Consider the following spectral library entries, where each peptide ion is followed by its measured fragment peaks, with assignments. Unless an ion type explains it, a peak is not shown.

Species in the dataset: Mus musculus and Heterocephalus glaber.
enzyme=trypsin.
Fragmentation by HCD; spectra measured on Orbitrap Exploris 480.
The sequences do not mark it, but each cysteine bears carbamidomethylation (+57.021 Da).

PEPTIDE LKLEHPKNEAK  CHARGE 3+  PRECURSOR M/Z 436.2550
110.071	19	imm(H)
129.102	100	y1-H2O
130.087	11	y1-NH3
147.113	16	y1
218.151	15	y2
225.159	4	b2-NH3
242.189	6	b2
267.110	6	int EH
329.183	4	y3-H2O
343.695	24	y6++
380.194	17	int LEH
403.224	6	y7-H2O++
403.716	4	y7-NH3++
412.225	26	y7++
430.574	5	parent-NH3+++
461.234	6	y4
476.754	7	y8++
508.291	12	int KLEH
533.291	50	y9++
540.283	14	int PKNEA
588.325	5	y10-H2O++
589.332	14	y5
597.337	36	y10++
621.368	6	b5
686.383	63	y6
823.442	9	y7
952.487	5	y8
Estimated probability: 99%